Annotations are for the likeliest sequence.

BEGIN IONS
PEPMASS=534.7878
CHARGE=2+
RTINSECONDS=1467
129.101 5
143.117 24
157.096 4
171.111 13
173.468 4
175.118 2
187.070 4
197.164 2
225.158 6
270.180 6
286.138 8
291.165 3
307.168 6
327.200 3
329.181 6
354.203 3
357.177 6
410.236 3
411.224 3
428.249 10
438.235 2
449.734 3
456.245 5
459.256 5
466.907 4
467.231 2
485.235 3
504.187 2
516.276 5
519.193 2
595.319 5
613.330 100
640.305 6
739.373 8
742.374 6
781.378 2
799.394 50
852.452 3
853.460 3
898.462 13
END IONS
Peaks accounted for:
291.165,y3
459.256,y5
516.276,y6
613.330,y7
307.168,y7²⁺
742.374,y8
799.394,y9
898.462,y10
449.734,y10²⁺
171.111,b2
270.180,b3
327.200,b4
456.245,b5
129.101,y1-H2O
595.319,y7-H2O
781.378,y9-H2O
438.235,b5-H2O
143.117,a2
157.096,int(VG)
187.070,int(GE)
286.138,int(VGE)
Possible identities:
1. GLVGEPGPAGSK [confident, 99%]
PTMs: none; Formula: C46H77N13O16; Error: -0.1 ppm; Cleavages seen: 7 of 11; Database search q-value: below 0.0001; Protein: Collagen type I alpha 2 chain (COL1A2, A0A8W4FM91); Observed mass: 1067.561 Da; Order taken from the database: G1-L2, P8-A9, G10-K12
Probable second peptide in the scan: NTIVTSYNR [z=2] - y1 175.118, b3 329.181, b4 428.249, y5 640.305, y6 739.373, y7 852.452

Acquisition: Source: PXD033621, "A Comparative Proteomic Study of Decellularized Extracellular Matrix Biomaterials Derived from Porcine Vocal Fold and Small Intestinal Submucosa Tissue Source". This sample is of Sus scrofa origin. Conditions of this sample: material: vocal fold; treatment: decellularized. Peptides were produced with trypsin as the protease. Spectra from Orbitrap Fusion.